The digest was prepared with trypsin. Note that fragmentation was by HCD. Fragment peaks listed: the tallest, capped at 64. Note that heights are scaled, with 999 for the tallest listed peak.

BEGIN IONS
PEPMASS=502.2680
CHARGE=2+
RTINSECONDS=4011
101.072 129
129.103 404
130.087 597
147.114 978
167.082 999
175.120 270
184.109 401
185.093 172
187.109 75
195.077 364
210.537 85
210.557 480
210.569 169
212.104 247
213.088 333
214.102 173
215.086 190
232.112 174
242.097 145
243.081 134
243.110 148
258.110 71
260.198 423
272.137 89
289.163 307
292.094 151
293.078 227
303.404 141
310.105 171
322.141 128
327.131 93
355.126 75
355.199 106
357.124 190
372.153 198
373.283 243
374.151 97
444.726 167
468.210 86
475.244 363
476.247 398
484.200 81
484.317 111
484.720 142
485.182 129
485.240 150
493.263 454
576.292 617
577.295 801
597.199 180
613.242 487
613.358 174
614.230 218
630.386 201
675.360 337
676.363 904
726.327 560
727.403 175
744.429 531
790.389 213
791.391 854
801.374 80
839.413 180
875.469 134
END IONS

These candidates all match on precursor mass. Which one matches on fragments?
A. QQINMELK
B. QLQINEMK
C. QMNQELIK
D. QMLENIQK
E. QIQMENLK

Candidate C, QMNQELIK. b and y ions matched to peaks: 3 for A, 2 for B, 7 for C, 3 for D and 3 for E.

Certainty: firm
Matched peaks:
a_1: 101.072
y_1-H2O: 129.103
y_1-NH3: 130.087
y_1: 147.114
a_2: 232.112
b_2-H2O: 242.097
b_2-NH3: 243.081
y_2: 260.198
b_3-NH3: 357.124
internal NQE: 372.153
y_3: 373.283
b_3: 374.151
b_4-H2O: 484.200
y_4-H2O: 484.317
b_4-NH3: 485.182
internal NQEL: 485.240
parent-H2O(2+): 493.263
b_5-H2O: 613.242
y_5-NH3: 613.358
b_5-NH3: 614.230
y_5: 630.386
b_6-H2O: 726.327
y_6-NH3: 727.403
y_6: 744.429
b_7-H2O: 839.413
y_7: 875.469
Apparently also in the isolation window: NPDVTWNR [z=2] - y_1 175.120, b_2 212.104, y_2 289.163, b_3 327.131, y_3 475.244, y_4 576.292, y_5 675.360, y_6 790.389